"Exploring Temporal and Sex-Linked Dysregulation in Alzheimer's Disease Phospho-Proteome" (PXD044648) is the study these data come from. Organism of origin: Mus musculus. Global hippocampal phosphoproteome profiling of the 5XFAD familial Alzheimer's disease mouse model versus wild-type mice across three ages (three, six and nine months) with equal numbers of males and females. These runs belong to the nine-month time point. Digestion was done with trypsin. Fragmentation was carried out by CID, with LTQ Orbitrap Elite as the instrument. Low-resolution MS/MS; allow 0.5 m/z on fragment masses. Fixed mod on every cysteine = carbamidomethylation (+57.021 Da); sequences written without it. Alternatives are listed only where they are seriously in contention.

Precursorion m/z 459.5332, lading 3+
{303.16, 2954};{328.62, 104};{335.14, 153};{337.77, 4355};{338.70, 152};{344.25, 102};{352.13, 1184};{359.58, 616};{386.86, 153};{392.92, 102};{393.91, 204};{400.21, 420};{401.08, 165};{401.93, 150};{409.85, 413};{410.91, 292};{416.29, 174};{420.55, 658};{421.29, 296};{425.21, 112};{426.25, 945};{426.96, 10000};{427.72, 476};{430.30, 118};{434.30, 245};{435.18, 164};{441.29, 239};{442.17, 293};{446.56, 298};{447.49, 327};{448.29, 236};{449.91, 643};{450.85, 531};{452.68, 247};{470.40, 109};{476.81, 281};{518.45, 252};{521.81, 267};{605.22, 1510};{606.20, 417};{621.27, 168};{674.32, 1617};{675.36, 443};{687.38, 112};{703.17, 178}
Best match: RS[Phospho]T[Phospho]PTPELTSK
Chance of being right: 40%
Could also be: RST[Phospho]PT[Phospho]PELTSK 35%; RS[Phospho]TPT[Phospho]PELTSK 15%
Species: Mus musculus
Identified fragments for the leading candidate: b5-98^2+ = 303.16; y6^2+ = 337.77; b5^2+ or b6-98^2+ = 352.13; precursor-98^3+ = 426.96; b8^2+ = 521.81; b5-98 = 605.22; b5-98 M+1 = 606.20; y6 = 674.32; y6 M+1 = 675.36